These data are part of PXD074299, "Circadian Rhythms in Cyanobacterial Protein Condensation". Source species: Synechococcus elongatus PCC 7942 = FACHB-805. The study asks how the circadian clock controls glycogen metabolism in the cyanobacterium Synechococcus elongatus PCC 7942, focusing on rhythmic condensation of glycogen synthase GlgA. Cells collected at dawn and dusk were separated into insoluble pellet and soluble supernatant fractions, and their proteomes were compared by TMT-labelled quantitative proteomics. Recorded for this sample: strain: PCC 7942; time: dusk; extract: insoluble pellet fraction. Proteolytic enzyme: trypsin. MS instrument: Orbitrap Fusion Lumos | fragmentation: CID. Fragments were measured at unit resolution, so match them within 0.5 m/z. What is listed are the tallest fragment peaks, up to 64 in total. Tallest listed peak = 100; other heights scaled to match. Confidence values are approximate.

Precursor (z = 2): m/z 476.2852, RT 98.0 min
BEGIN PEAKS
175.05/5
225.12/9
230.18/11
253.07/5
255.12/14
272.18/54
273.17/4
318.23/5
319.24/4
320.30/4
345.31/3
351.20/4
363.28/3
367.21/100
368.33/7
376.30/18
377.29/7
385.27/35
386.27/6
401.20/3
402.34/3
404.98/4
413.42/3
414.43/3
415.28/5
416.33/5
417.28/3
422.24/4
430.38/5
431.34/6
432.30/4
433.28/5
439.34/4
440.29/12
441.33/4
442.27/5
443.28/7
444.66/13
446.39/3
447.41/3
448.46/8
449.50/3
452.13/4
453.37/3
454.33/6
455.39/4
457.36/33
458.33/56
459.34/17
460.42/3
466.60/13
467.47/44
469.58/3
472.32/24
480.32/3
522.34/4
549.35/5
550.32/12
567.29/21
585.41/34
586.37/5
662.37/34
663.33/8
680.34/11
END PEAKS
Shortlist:
* GVPIPVVDR [0.40]
Labelled peaks:
| m/z | ion |
|---|---|
| 175.05 | y1 |
| 585.41 | y5 |
| 367.21 | b4 |
| 662.37 | b7 |
| 567.29 | y5-H2O |
| 680.34 | y6-H2O |
| 467.47 | precursor-H2O++ |
| 368.33 | b4 13C |
| 586.37 | y5 13C |
| 663.33 | b7 13C |